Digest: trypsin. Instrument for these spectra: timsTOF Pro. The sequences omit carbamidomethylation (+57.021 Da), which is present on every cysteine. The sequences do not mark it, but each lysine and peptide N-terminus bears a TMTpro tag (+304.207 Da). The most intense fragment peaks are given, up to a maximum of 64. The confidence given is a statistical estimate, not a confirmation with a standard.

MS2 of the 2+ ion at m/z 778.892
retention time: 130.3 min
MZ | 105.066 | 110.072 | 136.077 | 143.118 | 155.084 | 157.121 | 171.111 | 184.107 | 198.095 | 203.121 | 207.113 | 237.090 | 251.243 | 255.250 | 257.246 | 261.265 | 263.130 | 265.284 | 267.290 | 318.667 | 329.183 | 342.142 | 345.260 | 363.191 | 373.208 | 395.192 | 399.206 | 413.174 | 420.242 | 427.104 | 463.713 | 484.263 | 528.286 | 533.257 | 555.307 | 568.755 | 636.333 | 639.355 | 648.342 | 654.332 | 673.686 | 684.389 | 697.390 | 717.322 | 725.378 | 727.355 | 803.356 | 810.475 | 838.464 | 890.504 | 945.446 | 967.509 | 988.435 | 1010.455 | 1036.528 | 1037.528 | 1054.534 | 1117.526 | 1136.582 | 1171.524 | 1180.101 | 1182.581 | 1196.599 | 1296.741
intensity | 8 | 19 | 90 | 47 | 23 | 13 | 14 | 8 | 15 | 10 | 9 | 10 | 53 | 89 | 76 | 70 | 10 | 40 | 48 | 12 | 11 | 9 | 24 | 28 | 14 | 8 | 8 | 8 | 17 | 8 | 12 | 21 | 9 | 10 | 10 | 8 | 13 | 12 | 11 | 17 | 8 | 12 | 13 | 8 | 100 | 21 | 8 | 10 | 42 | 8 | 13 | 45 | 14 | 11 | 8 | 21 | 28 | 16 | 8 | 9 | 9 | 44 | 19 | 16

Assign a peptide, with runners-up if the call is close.
#1 DFSALESQLQD - almost certain, 99%

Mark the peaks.
b1 420.24
b3 654.33
b4 725.38
b5 838.46
b6 967.51
b7 1054.53
b8 1182.58
b3-H2O 636.33
b7-H2O 1036.53
SQL internal 329.18

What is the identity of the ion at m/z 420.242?
m/z 420.242, ion b1, the first residue (D), charge 1+.

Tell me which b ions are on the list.
b1, b3, b4, b5, b6, b7 and b8.

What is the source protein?
Myosin-9 (H671_2g5970, A0A061IEH1), residues 1331 to 1341 (other genes whose proteins hold it: 1).